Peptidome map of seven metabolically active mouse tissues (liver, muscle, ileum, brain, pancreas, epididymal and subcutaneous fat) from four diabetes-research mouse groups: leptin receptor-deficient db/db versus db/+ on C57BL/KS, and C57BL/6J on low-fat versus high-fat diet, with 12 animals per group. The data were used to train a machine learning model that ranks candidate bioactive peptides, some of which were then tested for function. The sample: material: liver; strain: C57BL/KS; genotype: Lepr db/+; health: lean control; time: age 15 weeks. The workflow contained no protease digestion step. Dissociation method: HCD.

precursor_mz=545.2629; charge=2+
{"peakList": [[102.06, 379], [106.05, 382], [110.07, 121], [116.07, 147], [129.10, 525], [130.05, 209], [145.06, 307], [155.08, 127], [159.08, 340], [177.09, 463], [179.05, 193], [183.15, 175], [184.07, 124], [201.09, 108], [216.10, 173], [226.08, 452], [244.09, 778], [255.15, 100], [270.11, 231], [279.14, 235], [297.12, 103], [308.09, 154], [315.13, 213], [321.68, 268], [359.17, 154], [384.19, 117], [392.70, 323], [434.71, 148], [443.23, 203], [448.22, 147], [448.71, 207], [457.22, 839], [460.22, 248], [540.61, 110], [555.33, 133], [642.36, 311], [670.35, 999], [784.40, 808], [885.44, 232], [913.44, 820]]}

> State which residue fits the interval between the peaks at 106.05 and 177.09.
gap=71.04; residue=alanine (A); residue mass=71.04

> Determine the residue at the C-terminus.
Serine, i.e. S.

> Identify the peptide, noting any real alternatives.
DSRTPINEAS
ID confidence: very high

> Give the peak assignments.
b6 at 670.35; b8(2+) at 457.22; b8 at 913.44; b7 at 784.40; internal NE at 244.09; y2 at 177.09; internal NE-18 at 226.08; y1 at 106.05; imm E at 102.06; y2-18 at 159.08; b7(2+) at 392.70; a6 at 642.36; b4 at 460.22; b5(2+) at 279.14; a8 at 885.44; internal NEA at 315.13; b8-17(2+) at 448.71; internal NE-28 at 216.10; b3 at 359.17; b8-18(2+) at 448.22; b7-17(2+) at 384.19; internal EA at 201.09; internal NEA-18 at 297.12

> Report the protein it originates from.
Solute carrier family 35 member F6 (Slc35f6, Q8VE96), residues 363 to 372.